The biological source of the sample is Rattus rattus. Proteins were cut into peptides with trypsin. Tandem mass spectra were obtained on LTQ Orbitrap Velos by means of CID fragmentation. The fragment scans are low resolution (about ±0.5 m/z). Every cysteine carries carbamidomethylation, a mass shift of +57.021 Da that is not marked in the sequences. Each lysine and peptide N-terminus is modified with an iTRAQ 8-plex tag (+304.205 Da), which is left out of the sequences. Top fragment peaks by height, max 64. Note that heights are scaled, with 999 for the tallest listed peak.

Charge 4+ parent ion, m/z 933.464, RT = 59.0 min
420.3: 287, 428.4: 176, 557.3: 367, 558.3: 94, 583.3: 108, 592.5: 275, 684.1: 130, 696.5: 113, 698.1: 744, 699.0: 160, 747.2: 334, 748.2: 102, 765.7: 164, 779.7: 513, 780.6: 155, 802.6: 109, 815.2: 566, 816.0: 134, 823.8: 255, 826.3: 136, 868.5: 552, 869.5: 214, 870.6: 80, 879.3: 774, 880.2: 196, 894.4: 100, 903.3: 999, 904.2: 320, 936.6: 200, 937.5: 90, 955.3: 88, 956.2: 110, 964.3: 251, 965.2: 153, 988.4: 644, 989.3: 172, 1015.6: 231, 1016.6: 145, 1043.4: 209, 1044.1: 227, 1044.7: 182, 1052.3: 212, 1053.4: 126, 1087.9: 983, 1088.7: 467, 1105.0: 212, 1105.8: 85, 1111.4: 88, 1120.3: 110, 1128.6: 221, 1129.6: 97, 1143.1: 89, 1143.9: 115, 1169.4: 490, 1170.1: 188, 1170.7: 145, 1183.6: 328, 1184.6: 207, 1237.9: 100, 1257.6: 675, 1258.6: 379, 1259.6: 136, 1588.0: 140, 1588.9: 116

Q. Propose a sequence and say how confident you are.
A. DYLGDFIEHYAQLGPSQPPDLAQAQDEPRR
Confidence: 0.99

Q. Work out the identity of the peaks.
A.
ion	m/z
y16(2+)	903.3
y20(2+)	1087.9
b12(2+)	879.3
b9(2+)	698.1
b8	1257.6
y18(2+)	988.4
b11(2+)	815.2
b5	868.5
b10(2+)	779.7
y21(2+)	1169.4
b8 M+1	1258.6
y4	557.3
y13(2+)	747.2
y10	1183.6
b1	420.3
y10(2+)	592.5
b14(2+)	964.3
b6	1015.6
b7	1128.6
b5 M+1	869.5
y19(2+)	1052.3
y10 M+1	1184.6
y3	428.4
b6 M+1	1016.6
b26(2+)	1588.0
b3	696.5
b17(2+)	1120.3
b2	583.3
y22(2+)	1237.9
b7 M+1	1129.6
y4 M+1	558.3

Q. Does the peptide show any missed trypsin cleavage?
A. Missed sites: 1, after R29.

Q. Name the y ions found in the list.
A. y3, y4, y10, y13, y16, y18, y19, y20, y21 and y22.

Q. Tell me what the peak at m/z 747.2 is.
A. Ion: y13(2+). m/z: 747.2. Corresponds to the last 13 residues (PPDLAQAQDEPRR), charge 2+.